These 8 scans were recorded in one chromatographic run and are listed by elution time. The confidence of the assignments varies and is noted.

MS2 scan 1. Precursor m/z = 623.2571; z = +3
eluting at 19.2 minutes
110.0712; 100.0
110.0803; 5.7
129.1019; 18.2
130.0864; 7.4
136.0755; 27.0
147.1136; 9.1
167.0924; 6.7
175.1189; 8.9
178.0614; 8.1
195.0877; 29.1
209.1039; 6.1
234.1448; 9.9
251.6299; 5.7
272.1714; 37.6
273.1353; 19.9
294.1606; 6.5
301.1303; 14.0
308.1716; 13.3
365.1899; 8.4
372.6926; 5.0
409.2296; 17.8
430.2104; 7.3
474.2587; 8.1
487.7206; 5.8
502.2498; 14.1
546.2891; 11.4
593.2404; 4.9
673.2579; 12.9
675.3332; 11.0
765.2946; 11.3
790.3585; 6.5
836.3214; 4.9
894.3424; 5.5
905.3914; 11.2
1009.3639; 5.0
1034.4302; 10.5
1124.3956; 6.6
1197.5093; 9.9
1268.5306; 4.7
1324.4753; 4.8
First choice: GHVAHLEDDEGDDDESK
Match probability: 0.99
Modified residues: none
Error: -0.5 ppm
Cleavages seen: 12 of 16
Observed mass: 1866.749 Da
Order not shown by the fragments: G1-H2, G11-D12, D13-E15
Annotated peaks:
m/z 110.0712: immonium H
m/z 129.1019: y1-H2O
m/z 130.0864: y1-NH3
m/z 147.1136: y1
m/z 167.0924: a2
m/z 195.0877: b2
m/z 209.1039: int. AH
m/z 234.1448: y2
m/z 251.6299: b5++
m/z 294.1606: b3
m/z 308.1716: b6++
m/z 365.1899: b4
m/z 372.6926: b7++
m/z 430.2104: b8++
m/z 474.2587: a5
m/z 487.7206: b9++
m/z 502.2498: b5
m/z 593.2404: y5
m/z 765.2946: y7
m/z 894.3424: y8
m/z 1009.3639: y9
m/z 1124.3956: y10

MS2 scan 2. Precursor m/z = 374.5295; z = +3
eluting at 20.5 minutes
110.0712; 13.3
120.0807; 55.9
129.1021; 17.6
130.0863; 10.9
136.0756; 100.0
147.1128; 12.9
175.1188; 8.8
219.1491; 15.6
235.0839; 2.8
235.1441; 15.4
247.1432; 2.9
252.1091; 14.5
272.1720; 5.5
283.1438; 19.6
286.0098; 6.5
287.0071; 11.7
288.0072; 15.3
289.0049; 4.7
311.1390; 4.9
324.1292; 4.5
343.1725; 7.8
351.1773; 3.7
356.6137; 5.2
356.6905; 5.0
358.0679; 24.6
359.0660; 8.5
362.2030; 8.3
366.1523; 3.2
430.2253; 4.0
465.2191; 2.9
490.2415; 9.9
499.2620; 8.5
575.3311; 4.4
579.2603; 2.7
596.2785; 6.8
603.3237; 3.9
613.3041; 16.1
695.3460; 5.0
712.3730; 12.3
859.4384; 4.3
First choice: VYFVNHNTK
Match probability: 0.99
Modified residues: none
Error: +0.1 ppm
Cleavages seen: 6 of 8
Observed mass: 1120.567 Da
Order not shown by the fragments: V1-Y2, N7-T8
Annotated peaks:
m/z 110.0712: immonium H
m/z 120.0807: immonium F
m/z 129.1021: y1-H2O
m/z 130.0863: y1-NH3
m/z 136.0756: immonium Y
m/z 147.1128: y1
m/z 219.1491: int. FV-CO
m/z 235.1441: a2
m/z 247.1432: int. FV
m/z 252.1091: int. NH
m/z 283.1438: int. YF-CO
m/z 311.1390: int. YF
m/z 351.1773: int. VNH
m/z 356.6905: y6++
m/z 362.2030: y3
m/z 366.1523: int. NHN
m/z 430.2253: y7++
m/z 465.2191: int. VNHN
m/z 499.2620: y4
m/z 596.2785: y5-NH3
m/z 613.3041: y5
m/z 695.3460: y6-NH3
m/z 712.3730: y6
m/z 859.4384: y7

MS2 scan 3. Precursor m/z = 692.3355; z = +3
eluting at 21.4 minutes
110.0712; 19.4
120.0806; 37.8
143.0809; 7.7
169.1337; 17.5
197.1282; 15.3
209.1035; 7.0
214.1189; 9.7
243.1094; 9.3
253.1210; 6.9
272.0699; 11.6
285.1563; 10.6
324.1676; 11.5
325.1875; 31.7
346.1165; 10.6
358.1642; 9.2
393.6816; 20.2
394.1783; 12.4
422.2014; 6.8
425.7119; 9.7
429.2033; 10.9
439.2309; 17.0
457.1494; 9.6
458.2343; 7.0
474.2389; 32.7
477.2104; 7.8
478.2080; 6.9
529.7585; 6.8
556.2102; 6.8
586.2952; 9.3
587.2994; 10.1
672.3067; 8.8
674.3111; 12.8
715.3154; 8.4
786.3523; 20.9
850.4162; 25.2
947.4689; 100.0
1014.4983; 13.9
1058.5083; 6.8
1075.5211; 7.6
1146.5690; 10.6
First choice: unknown
Observed mass: 2073.985 Da

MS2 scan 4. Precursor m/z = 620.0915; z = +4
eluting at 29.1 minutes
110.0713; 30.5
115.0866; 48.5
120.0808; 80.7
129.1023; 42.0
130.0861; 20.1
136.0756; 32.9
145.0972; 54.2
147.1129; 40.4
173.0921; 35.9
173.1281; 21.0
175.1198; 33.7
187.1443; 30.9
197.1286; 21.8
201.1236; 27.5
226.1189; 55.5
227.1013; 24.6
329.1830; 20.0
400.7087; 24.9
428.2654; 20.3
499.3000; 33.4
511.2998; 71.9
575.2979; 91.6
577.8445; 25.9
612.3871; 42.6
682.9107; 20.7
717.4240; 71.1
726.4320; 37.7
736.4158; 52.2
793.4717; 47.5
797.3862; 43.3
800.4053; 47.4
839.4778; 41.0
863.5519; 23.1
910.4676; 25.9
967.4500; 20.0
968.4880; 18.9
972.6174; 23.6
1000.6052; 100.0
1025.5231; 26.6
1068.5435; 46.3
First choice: RIINLGPVHPGPLSPEPQPM[Oxidation]GVR
Match probability: 0.90
Modified residues: oxidation on M20
Error: -0.2 ppm
Cleavages seen: 8 of 22
Observed mass: 2476.337 Da
Order not shown by the fragments: R1-V8, P10-G11, P12-L13, P15-E16, P17-Q18, P19-V22
Annotated peaks:
m/z 110.0713: immonium H
m/z 175.1198: y1
m/z 400.7087: y7++
m/z 511.2998: y5-CH4SO
m/z 575.2979: y5
m/z 577.8445: b11++
m/z 682.9107: b13++
m/z 717.4240: b14-H2O++
m/z 726.4320: b14++
m/z 736.4158: y7-CH4SO
m/z 800.4053: y7
m/z 839.4778: b16++
m/z 863.5519: b8
m/z 972.6174: a9
m/z 1000.6052: b9

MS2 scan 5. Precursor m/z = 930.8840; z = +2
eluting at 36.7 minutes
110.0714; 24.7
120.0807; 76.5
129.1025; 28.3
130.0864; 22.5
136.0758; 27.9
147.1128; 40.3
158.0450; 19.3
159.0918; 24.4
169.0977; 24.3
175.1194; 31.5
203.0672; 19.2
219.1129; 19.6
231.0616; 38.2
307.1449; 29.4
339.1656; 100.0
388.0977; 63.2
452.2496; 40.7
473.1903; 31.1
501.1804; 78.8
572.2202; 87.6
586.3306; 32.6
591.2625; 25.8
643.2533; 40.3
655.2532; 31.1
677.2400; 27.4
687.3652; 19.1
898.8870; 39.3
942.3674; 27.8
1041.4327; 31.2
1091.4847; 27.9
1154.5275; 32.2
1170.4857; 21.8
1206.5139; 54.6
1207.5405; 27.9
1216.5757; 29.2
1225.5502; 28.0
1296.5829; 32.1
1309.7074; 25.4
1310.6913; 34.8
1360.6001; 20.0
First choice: no peptide assigned
Observed mass: 1859.753 Da

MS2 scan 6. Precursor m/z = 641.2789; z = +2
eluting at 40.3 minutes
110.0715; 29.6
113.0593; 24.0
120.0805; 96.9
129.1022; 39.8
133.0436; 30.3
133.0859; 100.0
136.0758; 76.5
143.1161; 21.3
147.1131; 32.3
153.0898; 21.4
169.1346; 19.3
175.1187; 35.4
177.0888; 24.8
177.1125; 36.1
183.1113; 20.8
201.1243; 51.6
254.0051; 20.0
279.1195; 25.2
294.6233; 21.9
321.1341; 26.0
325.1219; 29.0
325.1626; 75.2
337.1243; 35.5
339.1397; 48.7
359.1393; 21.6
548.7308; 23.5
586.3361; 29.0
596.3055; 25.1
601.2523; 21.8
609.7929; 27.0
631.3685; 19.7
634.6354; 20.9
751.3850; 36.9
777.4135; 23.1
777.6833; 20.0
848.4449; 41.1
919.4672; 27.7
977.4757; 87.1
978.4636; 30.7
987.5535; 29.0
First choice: no peptide assigned
Observed mass: 1280.543 Da

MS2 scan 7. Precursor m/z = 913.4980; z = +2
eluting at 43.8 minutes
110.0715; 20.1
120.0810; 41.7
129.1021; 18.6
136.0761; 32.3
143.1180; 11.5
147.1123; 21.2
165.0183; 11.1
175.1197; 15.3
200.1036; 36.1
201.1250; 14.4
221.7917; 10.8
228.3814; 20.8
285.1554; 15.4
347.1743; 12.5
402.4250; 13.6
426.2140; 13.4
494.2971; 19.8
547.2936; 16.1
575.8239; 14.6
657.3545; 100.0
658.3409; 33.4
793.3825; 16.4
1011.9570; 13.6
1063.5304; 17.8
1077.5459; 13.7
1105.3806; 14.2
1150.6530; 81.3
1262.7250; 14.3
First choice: not identified
Observed mass: 1824.981 Da

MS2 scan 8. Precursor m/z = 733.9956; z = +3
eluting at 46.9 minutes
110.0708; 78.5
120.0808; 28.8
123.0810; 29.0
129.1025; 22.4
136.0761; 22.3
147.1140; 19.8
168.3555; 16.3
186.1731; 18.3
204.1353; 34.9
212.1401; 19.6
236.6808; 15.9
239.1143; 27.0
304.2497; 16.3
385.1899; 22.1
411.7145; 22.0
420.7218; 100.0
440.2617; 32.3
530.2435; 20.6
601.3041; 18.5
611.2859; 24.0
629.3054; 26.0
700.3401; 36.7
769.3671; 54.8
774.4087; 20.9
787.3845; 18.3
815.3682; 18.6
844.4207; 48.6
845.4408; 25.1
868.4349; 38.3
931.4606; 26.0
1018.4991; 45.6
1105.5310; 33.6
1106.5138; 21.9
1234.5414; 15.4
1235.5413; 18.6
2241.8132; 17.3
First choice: unassigned
Observed mass: 2198.965 Da

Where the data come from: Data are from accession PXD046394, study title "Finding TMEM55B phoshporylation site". Origin (species): Homo sapiens. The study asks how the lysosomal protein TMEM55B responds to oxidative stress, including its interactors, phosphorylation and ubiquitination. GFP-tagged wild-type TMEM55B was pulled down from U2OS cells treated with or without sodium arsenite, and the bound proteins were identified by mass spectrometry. Recorded for this sample: strain: U2OS; material: cells; genotype: TMEM55B wild type-GFP expression (adenovirus); extract: GFP pull-down, gel band, chymotrypsin digest. Instrument used: Orbitrap Fusion Lumos. Fragmentation used: HCD.